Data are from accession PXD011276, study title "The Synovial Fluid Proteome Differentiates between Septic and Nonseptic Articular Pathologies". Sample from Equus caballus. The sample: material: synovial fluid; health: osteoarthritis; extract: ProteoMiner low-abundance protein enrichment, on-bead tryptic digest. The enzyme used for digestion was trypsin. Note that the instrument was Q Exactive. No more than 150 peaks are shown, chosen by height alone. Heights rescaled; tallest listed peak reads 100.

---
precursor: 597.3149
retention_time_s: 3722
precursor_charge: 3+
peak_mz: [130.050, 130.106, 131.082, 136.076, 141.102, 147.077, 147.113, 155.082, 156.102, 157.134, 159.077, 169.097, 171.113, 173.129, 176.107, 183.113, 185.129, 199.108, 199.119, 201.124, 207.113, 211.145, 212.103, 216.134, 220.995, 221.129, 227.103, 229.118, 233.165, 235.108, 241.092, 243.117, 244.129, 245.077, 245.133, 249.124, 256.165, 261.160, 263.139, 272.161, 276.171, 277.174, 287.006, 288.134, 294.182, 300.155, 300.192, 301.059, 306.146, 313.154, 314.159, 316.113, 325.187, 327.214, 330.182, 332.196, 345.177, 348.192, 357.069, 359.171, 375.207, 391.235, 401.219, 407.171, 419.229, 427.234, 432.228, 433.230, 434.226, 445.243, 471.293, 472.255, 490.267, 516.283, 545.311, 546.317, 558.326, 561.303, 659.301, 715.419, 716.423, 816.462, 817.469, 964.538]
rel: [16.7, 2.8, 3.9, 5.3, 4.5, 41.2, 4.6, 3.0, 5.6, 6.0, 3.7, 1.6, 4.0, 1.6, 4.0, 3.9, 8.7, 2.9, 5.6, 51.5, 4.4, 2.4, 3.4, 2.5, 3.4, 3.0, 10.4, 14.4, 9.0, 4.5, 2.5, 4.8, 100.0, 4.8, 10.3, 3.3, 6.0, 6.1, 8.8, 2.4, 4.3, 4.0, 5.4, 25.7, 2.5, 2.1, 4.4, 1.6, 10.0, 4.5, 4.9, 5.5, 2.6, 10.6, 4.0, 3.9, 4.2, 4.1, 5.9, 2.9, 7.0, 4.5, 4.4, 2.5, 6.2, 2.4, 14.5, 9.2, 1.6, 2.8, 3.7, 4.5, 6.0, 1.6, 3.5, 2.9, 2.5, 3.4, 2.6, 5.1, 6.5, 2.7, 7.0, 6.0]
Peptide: ASFLAAIDEASKQLTPQ
Certainty: 0.99
Elemental formula: C79H128N20O27
Theoretical neutral mass: 1788.9258 Da
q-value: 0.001
Protein: Apolipoprotein A-I (APOA1, A0A9L0RR06)
Protein positions: 235-251
Organism: Equus caballus
Order not fixed by the main ion series: A1-S2, I7-L14
Peak annotations:
y2: 244.129
y1: 147.077
b3-H2O: 288.134
y1-NH3: 130.050
y2-NH3: 227.103
y2 13C: 245.133
b3: 306.146
FL-CO internal: 233.165
LA internal: 185.129
b4: 419.229
FL internal: 261.160
b5: 490.267
LAA internal: 256.165
LA-CO internal: 157.134
DEA internal: 316.113
DE internal: 245.077
a4: 391.235
b5-H2O: 472.255
SF internal: 235.108
SF-CO internal: 207.113
y3: 345.177
SFL internal: 348.192
TP-CO internal: 171.113
SFL-H2O internal: 330.182
FLA internal: 332.196
a2: 131.082
KQLT internal: 471.293
b2: 159.077
b6: 561.303
TP internal: 199.108
SK internal: 216.134
AID internal: 300.155
Another precursor seems to contribute: DIFTGLIGPMK (2+, m/z 596.33): y1 147.113, b2 229.118, y3 375.207, y4 432.228, y5 545.311, y7 715.419, y8 816.462